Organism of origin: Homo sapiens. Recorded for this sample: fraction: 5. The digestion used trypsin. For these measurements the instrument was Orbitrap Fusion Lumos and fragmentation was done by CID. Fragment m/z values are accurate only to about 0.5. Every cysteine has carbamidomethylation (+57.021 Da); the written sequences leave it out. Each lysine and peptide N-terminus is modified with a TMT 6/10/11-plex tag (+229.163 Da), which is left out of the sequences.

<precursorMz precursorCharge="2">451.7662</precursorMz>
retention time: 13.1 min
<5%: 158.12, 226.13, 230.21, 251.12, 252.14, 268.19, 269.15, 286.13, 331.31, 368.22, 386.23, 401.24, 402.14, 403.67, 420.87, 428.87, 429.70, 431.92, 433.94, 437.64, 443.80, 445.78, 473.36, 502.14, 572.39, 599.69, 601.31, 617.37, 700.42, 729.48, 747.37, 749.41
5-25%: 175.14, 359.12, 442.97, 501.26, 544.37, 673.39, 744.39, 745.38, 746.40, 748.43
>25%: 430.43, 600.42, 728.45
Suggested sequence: TVGGPSR
Reliability: leaning
Close rivals: none
Observed mass: 901.518 Da
Labelled peaks: 175.14 -> y1; 359.12 -> y3; 473.36 -> y5; 572.39 -> y6; 331.31 -> b1; 430.43 -> b2; 544.37 -> b4; 728.45 -> b6; 158.12 -> y1-NH3; 700.42 -> a6; 442.97 -> parent-H2O^2; 729.48 -> b6 iso1